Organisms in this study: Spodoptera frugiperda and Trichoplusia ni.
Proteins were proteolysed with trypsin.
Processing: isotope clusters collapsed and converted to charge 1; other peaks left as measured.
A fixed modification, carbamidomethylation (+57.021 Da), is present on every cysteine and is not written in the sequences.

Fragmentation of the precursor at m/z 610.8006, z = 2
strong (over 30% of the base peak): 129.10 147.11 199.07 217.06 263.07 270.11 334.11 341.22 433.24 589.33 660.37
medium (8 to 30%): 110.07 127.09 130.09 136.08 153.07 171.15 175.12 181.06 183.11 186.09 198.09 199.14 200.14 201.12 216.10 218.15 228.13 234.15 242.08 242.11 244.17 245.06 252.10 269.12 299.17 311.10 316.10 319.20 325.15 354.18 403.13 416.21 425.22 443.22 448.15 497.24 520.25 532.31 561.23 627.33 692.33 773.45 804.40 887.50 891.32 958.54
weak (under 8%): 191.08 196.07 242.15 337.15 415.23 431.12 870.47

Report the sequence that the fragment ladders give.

The precursor has m/z 610.8006 and charge 2+, which gives a neutral mass of 1219.587 Da.

y series, read from the C-terminus, beginning at water plus a proton (19.018):
y1 147.11: +128.09 = K
y2 218.15: +71.04 = A
y3 319.20: +101.05 = T
y4 433.24: +114.04 = N
y5 532.31: +99.07 = V
y6 589.33: +57.02 = G
y7 660.37: +71.04 = A
y8 773.45: +113.08 = L/I
y9 887.50: +114.05 = N
y10 958.54: +71.04 = A
The last y ion falls 262.05 short of MH+, which corresponds to possibly D + M(+15.99) (order not shown)

b series, read from the N-terminus, beginning at a proton (1.007):
b2 263.07: +262.06 = possibly D + M(+15.99), or M + M (order not shown)
b3 334.11: +71.04 = A
b4 448.15: +114.04 = N
b5 561.23: +113.08 = L/I

Reading, N- to C-terminus: (262.06 Da)ANLAGVNTAK (unresolved stretches are given as masses). Mass does not tell L from I, so L stands for either.

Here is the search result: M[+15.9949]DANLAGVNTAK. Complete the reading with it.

262.06 = M[+15.9949]D (calculated 262.062)
Its calculated mass is 1219.587 Da, and the precursor gives 1219.587.

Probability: 0.99
Fragment assignments: y1 = 147.11 | y2 = 218.15 | y3 = 319.20 | y4 = 433.24 | y5 = 532.31 | y6 = 589.33 | y7 = 660.37 | y8 = 773.45 | y9 = 887.50 | y10 = 958.54 | b2 = 263.07 | b3 = 334.11 | b4 = 448.15 | b5 = 561.23 | y1-18 = 129.10 | y1-17 = 130.09 | y2-18 = 200.14 | y2-17 = 201.12 | y4-18 = 415.23 | y4-17 = 416.21 | y9-17 = 870.47 | b2-64 = 199.07 | b2-18 = 245.06 | b3-64 = 270.11 | b3-18 = 316.10 | b4-17 = 431.12 | b5-64 = 497.24 | internal AN = 186.09 | internal NT-18 = 198.09 | internal NT = 216.10 | internal NL = 228.13 | internal LAG = 242.15 | internal ANL = 299.17 | internal LAGV = 341.22